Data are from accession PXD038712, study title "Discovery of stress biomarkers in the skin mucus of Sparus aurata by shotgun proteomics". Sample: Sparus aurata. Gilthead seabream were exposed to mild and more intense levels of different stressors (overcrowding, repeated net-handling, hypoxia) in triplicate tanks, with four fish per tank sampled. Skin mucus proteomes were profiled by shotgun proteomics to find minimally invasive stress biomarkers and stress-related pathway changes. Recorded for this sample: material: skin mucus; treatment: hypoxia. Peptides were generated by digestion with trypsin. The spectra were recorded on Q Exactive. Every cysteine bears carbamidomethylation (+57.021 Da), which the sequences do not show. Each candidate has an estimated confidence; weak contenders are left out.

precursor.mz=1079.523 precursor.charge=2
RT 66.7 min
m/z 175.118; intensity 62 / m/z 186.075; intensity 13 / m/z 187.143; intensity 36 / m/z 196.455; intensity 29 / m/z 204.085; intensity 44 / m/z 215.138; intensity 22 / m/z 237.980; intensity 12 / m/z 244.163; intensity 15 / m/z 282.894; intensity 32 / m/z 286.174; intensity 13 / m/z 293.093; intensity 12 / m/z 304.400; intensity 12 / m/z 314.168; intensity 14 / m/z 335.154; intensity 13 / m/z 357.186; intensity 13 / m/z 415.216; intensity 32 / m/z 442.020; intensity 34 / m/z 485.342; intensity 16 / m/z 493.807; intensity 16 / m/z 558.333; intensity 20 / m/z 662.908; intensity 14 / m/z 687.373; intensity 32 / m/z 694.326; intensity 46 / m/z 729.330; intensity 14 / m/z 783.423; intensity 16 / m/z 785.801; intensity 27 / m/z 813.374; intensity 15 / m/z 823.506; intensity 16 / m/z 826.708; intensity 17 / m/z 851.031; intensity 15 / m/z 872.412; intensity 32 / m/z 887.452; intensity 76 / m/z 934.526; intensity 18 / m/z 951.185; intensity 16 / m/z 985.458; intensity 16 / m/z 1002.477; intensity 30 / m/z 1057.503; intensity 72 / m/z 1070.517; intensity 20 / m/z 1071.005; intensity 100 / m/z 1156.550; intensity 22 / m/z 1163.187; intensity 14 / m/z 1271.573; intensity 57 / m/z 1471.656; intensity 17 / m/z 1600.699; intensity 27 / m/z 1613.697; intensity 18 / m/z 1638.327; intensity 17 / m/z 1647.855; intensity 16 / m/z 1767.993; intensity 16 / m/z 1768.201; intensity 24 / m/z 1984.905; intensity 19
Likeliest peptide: TLAEINENRDDAEELAAQR - very strong
PTMs: none; Molecular formula: C87H144N28O36; Share of listed intensity explained: 54%; Bonds covered: 9 of 18; Protein match: Dynein cytoplasmic 1 intermediate chain 2 (DYNC1I2, A0A671YPM8); Residues the ladder does not order: T1-L2, I5-E7, N8-D10, A12-E13, L15-Q18
Ion assignments:
175.118: y1
558.333: y5
687.373: y6
887.452: y8
1002.477: y9
694.326: y12++
872.412: y15++
215.138: b2
286.174: b3
415.216: b4
1156.550: b10
1271.573: b11
1471.656: b13
1600.699: b14
357.186: y3-NH3
985.458: y9-NH3
1613.697: y14-NH3
187.143: a2
1070.517: p-H2O++
1071.005: p-NH3++
314.168: internal-LAE